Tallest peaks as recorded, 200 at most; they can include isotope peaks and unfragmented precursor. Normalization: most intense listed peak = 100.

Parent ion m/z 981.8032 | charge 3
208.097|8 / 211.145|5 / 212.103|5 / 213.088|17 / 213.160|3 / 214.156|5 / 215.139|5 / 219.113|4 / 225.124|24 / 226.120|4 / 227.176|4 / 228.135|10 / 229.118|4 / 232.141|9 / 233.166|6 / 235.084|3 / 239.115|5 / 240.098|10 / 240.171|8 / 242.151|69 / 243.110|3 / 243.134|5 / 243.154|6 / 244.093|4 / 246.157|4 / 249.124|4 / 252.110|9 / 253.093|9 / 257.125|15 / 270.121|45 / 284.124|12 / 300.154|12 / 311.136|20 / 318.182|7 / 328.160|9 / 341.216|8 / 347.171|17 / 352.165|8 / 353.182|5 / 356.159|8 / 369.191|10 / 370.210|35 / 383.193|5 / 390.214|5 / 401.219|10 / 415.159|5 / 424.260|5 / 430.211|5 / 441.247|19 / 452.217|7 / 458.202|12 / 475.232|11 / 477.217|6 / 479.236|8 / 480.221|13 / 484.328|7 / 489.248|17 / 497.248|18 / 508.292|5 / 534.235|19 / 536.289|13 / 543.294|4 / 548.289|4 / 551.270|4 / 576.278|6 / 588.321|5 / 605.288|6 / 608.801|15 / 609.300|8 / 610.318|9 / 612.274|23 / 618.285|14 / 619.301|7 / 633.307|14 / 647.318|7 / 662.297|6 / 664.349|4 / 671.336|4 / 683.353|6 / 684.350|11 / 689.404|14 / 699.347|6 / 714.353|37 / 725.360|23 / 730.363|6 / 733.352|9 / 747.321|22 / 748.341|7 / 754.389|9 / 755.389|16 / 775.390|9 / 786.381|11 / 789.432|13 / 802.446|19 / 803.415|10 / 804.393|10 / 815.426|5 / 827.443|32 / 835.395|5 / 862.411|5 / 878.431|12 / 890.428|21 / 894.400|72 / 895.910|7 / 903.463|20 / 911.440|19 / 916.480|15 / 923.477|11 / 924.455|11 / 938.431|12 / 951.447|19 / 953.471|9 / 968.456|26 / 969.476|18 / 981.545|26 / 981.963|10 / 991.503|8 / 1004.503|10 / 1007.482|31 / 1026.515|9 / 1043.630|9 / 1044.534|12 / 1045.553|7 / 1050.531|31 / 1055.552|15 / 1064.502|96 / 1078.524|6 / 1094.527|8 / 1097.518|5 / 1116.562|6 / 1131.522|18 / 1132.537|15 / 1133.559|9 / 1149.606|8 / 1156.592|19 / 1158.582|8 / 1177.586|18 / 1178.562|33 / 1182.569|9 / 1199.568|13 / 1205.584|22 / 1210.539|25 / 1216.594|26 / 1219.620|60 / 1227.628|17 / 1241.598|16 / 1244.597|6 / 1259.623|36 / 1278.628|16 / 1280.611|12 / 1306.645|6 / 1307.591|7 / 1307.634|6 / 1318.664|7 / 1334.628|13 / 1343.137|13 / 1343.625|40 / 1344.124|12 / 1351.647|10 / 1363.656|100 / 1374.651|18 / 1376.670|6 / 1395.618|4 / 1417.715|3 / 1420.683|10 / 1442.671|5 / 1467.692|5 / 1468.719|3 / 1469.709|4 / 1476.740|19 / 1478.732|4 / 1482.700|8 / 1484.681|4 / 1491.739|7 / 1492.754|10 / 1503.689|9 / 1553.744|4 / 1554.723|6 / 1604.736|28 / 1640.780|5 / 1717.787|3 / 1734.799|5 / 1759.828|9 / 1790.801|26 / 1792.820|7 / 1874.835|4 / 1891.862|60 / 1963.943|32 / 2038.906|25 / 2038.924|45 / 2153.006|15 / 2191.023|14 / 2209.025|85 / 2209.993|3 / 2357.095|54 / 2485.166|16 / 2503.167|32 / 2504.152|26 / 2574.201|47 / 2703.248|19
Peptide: IQQAFFGLFTGETEDKYGWLDQVNH [firm, 99%]
Formula: C136H191N33O41; Monoisotopic mass: 2942.3875 Da; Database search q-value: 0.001; Protein: Branched-chain-amino-acid aminotransferase (ilvE, A0A7H8UEN9); Protein positions: 285-309; Order not fixed by the main ion series: I1-Q2, G7-L8, G11-E12, N24-H25
Annotated peaks: y_19 = 2209.025; b_2 = 242.151; y_16 = 1891.862; y_22 = 2574.201; y_2 = 270.121; y_10 = 1259.623; b_3 = 370.210; y_20++ = 1178.562; y_21 = 2503.167; y_13 = 1604.736; y_8 = 968.456; y_15 = 1790.801; y_21 isotope = 2504.152; y_17 = 2038.906; b_2-NH3 = 225.124; y_5 = 612.274; y_6 = 725.360; b_4 = 441.247; y_7 = 911.440; y_4 = 497.248; y_9 = 1131.522; y_11 = 1374.651; QAF internal = 347.171; y_21-H2O = 2485.166; y_19-H2O = 2191.023; y_4-NH3 = 480.221; QQAF internal = 475.232; y_3 = 369.191; y_12 = 1503.689; y_2-H2O = 252.110; y_2-NH3 = 253.093; QQA internal = 328.160; y_3-NH3 = 352.165; y_4-H2O = 479.236; y_15++ = 895.910; FGL internal = 318.182; b_2 isotope = 243.154; a_2 = 214.156; b_3-NH3 = 353.182; b_5 = 588.321; y_16-NH3 = 1874.835

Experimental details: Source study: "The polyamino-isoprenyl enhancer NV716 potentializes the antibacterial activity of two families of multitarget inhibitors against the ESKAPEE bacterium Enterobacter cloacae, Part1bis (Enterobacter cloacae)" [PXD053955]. Organism(s): Enterobacter cloacae. The sample: strain: ATCC 23355; material: cell lysate; extract: streptavidin enrichment of click-labelled proteins. Digest: trypsin. The instrument in this experiment was Q Exactive Plus. Fragment peaks have been charge-reduced to 1+ wherever their charge could be determined.